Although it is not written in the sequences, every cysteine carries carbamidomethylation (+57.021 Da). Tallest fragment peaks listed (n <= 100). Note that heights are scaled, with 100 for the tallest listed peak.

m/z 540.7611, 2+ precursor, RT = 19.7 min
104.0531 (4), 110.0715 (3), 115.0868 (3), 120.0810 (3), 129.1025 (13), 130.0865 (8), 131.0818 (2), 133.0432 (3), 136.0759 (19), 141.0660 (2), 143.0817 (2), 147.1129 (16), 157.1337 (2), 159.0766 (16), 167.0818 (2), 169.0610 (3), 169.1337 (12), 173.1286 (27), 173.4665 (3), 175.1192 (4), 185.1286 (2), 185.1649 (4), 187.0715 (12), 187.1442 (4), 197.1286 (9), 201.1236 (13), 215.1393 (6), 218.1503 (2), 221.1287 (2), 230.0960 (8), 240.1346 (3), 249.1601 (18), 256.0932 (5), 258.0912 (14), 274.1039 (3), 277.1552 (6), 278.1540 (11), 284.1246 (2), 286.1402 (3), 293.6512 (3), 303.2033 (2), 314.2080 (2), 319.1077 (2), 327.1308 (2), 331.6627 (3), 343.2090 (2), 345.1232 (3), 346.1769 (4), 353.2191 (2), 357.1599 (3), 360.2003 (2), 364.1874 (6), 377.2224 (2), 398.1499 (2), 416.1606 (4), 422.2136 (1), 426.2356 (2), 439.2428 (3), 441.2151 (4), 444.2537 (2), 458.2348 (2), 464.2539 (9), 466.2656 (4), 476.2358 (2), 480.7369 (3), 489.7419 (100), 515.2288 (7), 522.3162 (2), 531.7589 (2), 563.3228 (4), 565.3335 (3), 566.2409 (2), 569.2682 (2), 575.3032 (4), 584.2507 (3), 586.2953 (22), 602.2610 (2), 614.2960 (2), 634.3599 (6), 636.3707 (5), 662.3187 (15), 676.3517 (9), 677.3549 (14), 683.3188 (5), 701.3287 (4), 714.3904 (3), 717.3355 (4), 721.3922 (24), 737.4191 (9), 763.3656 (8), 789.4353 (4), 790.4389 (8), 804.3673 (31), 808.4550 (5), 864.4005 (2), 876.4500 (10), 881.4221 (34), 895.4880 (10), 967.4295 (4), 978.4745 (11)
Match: LYSMPENAR
Confidence: almost certain, 98%
PTMs: none
Formula: C46H73N13O15S
Calculated mass: 1079.5070 Da
Error: +0.6 ppm
Matched intensity: 18%
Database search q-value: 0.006
Order not shown by the fragments: P5-E6, N7-A8
Matched peaks: 104.0531 (imm(M)), 136.0759 (imm(Y)), 175.1192 (y(1)), 249.1601 (a(2)), 277.1552 (b(2)), 293.6512 (y(5) 2+), 346.1769 (b(3)-H2O), 360.2003 (y(3)), 364.1874 (b(3)), 531.7589 (parent-H2O 2+), 569.2682 (y(5)-NH3), 586.2953 (y(5)), 717.3355 (y(6)), 804.3673 (y(7)), 967.4295 (y(8))
Probably mixed in: VPCSAVSVMK [z=2] - 147.1129 (y(1)), 197.1286 (b(2)), 278.1540 (y(2)), 357.1599 (b(3)), 377.2224 (y(3)), 464.2539 (y(4)), 515.2288 (b(5)), 563.3228 (y(5)), 614.2960 (b(6)), 634.3599 (y(6)), 701.3287 (b(7)), 721.3922 (y(7)), 881.4221 (y(8)), 978.4745 (y(9))

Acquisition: Conditions of this sample: organism: mouse gut microbiome with Escherichia coli spike-in; material: feces peptides spiked with E. coli peptides; treatment: 13C-labeled E. coli peptide spike-in; dose: 2 atom% 13C. Protein digestion was performed with trypsin. For these measurements the instrument was Orbitrap Fusion and fragmentation was done by HCD.